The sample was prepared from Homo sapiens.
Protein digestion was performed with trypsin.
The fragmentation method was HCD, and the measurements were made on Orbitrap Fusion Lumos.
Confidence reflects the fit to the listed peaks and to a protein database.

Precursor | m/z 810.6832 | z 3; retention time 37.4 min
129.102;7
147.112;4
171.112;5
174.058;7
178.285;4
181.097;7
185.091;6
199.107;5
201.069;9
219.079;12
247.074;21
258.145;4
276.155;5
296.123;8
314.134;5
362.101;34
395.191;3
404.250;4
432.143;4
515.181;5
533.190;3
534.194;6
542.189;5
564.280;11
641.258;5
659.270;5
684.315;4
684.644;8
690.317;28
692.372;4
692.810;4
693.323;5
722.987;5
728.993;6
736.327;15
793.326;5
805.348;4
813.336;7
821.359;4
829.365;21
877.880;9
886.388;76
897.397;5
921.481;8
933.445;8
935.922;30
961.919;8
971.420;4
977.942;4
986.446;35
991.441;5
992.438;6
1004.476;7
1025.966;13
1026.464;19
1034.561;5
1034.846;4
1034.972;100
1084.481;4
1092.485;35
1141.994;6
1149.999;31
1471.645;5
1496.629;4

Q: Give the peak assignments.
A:
129.102 → y1-H2O+
147.112 → y1+
171.112 → internal-PT-CO
181.097 → internal-PT-H2O
199.107 → internal-PT
219.079 → a2+
247.074 → b2+
258.145 → y2-H2O+
276.155 → y2+
296.123 → internal-DPT-H2O
314.134 → internal-DPT
362.101 → b3+
404.250 → y3+
542.189 → b5-H2O+
564.280 → y4+
641.258 → b6-H2O+
659.270 → b6+
690.317 → y16+++
692.810 → y10++
693.323 → y5+
736.327 → y11++
829.365 → y12++
877.880 → y13-NH3++
886.388 → y13++
935.922 → y14++
986.446 → y15++
1025.966 → y16-H2O++
1026.464 → y16-NH3++
1034.972 → y16++
1092.485 → y17++
1149.999 → y18++
1471.645 → y11+

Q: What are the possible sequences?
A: MDDPTVNWSNERYEEC[+57.0215]KEK
Match probability: 0.99